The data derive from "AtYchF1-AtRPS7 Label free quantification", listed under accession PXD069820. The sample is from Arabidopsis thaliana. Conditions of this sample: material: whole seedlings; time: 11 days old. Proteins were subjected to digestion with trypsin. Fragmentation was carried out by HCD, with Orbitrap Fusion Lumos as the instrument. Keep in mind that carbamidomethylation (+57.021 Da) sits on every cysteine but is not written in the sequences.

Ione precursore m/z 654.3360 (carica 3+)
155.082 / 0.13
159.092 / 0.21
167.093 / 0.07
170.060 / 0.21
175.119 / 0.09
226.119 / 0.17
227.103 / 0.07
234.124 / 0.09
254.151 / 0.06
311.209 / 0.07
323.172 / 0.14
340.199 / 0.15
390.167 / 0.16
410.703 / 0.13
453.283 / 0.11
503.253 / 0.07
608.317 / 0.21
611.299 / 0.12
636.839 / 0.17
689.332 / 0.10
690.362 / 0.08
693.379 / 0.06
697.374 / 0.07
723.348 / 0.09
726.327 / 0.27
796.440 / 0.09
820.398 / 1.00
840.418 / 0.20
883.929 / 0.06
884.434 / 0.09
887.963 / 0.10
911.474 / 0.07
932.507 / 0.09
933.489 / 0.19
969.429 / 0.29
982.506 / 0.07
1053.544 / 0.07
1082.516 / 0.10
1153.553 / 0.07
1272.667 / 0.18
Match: WPEYIPNKLPDGNYVR
Match confidence: 99%
Monoisotopic mass: 1959.9843 Da | Error: +1.0 ppm | Cleavages seen: 8 of 15 | Order not shown by the fragments: P2-Y4, P6-K8, G12-V15
What each peak is:
155.082 / 0.13 ?
159.092 / 0.21 immonium W
167.093 / 0.07 ?
170.060 / 0.21 ?
175.119 / 0.09 y1+
226.119 / 0.17 ?
227.103 / 0.07 int PE
234.124 / 0.09 ?
254.151 / 0.06 ?
311.209 / 0.07 ?
323.172 / 0.14 ?
340.199 / 0.15 int PNK
390.167 / 0.16 int PEY
410.703 / 0.13 y7++
453.283 / 0.11 int IPNK
503.253 / 0.07 int PEYI
608.317 / 0.21 y5+
611.299 / 0.12 ?
636.839 / 0.17 y11++
689.332 / 0.10 b5+
690.362 / 0.08 ?
693.379 / 0.06 y12++
697.374 / 0.07 ?
723.348 / 0.09 y6+
726.327 / 0.27 ?
796.440 / 0.09 ?
820.398 / 1.00 y7+
840.418 / 0.20 ?
883.929 / 0.06 ?
884.434 / 0.09 ?
887.963 / 0.10 y15++
911.474 / 0.07 ?
932.507 / 0.09 ?
933.489 / 0.19 y8+
969.429 / 0.29 ?
982.506 / 0.07 ?
1053.544 / 0.07 ?
1082.516 / 0.10 ?
1153.553 / 0.07 ?
1272.667 / 0.18 y11+